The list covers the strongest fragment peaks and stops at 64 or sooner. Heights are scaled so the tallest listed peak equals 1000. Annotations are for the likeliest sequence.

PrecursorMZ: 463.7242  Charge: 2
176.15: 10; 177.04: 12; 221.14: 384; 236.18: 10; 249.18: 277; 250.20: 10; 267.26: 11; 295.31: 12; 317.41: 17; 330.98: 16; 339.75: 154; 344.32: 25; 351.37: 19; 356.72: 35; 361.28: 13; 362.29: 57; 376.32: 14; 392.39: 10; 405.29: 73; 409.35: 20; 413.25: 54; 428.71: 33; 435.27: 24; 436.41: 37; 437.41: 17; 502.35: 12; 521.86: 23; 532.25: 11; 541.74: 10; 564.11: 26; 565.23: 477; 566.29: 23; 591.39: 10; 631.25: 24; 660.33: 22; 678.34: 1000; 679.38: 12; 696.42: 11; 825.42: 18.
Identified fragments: y3 at 405.29, y4 at 565.23, y5 at 678.34, y5++ at 339.75, y6++ at 413.25, b2 at 249.18, b3 at 362.29, y5-H2O at 660.33, b3-H2O at 344.32, a2 at 221.14, y4 isotope at 566.29, y5 isotope at 679.38
Ranked matches:
* TFIC(cam)TER [near certain]
Mods: carbamidomethylation on C4 | Calculated monoisotopic mass: 925.4328 Da | Matched intensity: 84% | Cleavages seen: 4 of 6 | Stretches of unproven order: T5-R7

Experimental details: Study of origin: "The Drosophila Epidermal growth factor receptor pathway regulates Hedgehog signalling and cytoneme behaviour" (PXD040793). Sampled organism(s): Drosophila melanogaster. Larvae expressing UAS-Ihog-RFP or UAS-RFP (act-Gal4, Gal80ts, 18 h); RFP-Trap agarose immunoprecipitation; single SDS-PAGE gel slice, in-gel trypsin digestion; nanoLC C18 150 min gradient; LTQ-Orbitrap Velos DDA top20 CID. Recorded for this sample: material: whole larvae; genotype: act-Gal4, Gal80ts > UAS-Ihog-RFP; treatment: RFP-Trap pull-down of Ihog-RFP; time: 18 h transgene expression; extract: RFP-Trap immunoprecipitate. Digestion of the proteins employed trypsin. Recorded with CID fragmentation (instrument: LTQ Orbitrap Velos). Expect fragment mass errors of up to 0.5 m/z.